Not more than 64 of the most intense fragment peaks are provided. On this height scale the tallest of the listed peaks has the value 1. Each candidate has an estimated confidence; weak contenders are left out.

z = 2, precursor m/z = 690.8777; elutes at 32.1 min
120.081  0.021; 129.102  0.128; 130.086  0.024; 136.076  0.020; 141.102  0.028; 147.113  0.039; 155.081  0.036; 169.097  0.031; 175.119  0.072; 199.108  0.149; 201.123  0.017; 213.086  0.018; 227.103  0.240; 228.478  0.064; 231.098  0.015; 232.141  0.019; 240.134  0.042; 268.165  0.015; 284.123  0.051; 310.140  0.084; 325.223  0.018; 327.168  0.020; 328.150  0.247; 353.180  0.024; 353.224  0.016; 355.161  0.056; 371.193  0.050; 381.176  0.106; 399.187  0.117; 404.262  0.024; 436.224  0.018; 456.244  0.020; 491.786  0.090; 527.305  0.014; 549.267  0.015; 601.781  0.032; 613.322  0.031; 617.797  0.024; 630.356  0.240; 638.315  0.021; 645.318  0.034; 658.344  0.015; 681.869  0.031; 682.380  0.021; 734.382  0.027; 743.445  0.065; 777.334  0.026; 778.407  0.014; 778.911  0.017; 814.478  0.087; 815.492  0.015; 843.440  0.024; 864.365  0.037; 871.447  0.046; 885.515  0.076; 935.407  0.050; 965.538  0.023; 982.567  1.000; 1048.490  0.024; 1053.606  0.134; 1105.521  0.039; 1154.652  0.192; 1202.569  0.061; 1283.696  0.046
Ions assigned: 175.119 [y1 +R] | 404.262 [y3 +TK] | 630.356 [y5 +PE] | 743.445 [y6 +I] | 814.478 [y7 +A] | 885.515 [y8 +A] | 982.567 [y9 +P] | 491.786 [y9^2] | 1053.606 [y10 +A] | 527.305 [y10^2] | 1154.652 [y11 +T] | 1283.696 [y12 +E] | 227.103 [b2 +PE] | 328.150 [b3 +T] | 399.187 [b4 +A] | 638.315 [b7 +PAA] | 965.538 [y9-NH3] | 310.140 [b3-H2O] | 381.176 [b4-H2O] | 549.267 [b6-H2O] | 199.108 [a2] | 371.193 [a4] | 681.869 [p-H2O^2] | 141.102 [int. AP-CO] | 169.097 [int. AP] | 213.086 [int. ET-H2O] | 231.098 [int. ET] | 240.134 [int. APA] | 456.244 [int. PETK]
Shortlist:
- PETAPAAIPETKR	confident, 99%
Modified residues: none
Monoisotopic mass: 1379.7409 Da
Error: -0.0 ppm
Share of listed intensity explained: 74%
From protein: Double-stranded RNA-specific adenosine deaminase (ADAR, P55265)
Neutral mass: 1379.741 Da

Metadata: Sampled organism(s): Homo sapiens. Conditions of this sample: strain: HEK-293T; material: nuclear extract; extract: mNeonGreen-Trap immunoprecipitation. Digestion was done with trypsin. Mass spectrometer Orbitrap Exploris 480, fragmentation HCD.